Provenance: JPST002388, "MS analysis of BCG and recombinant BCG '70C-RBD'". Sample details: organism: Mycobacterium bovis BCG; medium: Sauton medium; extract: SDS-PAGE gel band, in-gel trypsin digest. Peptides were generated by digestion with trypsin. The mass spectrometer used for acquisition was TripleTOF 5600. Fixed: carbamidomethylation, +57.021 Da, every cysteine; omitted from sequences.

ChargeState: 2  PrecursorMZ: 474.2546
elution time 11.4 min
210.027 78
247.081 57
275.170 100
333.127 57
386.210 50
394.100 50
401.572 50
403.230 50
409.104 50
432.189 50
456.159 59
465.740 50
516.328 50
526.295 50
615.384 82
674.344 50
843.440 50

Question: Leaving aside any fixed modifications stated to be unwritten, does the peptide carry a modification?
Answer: Reportable modification: yes; oxidation on M3.

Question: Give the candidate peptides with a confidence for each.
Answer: NAM(ox)VLQQK (0.99)

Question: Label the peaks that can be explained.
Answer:
275.170: y2
333.127: b3
386.210: y3-NH3
403.230: y3
432.189: b4
465.740: precursor-NH3^2
615.384: y5

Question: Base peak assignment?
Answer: Identity of m/z 275.170: y2 - the last 2 residues (QK), charge 1+.

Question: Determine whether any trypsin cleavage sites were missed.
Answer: None were missed.

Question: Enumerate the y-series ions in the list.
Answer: y2, y3 and y5.

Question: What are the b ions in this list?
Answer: b3 and b4.